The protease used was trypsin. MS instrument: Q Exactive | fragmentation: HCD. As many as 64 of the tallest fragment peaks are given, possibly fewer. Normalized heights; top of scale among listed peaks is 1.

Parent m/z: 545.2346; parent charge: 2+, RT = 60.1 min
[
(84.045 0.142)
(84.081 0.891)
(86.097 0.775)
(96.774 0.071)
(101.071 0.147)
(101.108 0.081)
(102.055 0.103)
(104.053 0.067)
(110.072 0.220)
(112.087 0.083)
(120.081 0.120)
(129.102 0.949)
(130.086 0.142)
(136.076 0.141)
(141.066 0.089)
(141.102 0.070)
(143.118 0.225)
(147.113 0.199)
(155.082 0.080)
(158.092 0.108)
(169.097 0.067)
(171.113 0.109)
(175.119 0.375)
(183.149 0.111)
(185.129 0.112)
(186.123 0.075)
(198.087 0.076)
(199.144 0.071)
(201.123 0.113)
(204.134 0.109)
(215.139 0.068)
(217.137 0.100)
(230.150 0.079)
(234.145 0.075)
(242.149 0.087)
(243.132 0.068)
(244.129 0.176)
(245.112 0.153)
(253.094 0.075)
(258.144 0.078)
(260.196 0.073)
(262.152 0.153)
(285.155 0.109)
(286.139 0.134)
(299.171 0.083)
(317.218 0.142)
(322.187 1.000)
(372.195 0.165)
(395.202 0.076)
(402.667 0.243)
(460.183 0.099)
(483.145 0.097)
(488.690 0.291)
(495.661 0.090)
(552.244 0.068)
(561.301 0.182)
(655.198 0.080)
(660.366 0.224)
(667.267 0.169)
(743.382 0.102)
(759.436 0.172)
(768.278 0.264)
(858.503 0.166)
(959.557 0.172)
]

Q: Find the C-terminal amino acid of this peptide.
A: Arginine, symbol R.

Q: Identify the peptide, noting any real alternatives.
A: LGDHDDDFR (prob. 99%)

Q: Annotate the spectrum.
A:
ion	m/z
L/I immonium	86.097
H immonium	110.072
R-NH3 immonium	112.087
F immonium	120.081
a2	143.118
y1-NH3	158.092
b2	171.113
y1	175.119
a3	258.144
b3	286.139
y2	322.187
y6 2+	402.667
y7 2+	460.183
internal DHDD	483.145
y8 2+	488.690
y4	552.244
y5	667.267
b7	768.278

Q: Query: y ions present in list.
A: y1, y2, y4, y5, y6, y7 and y8.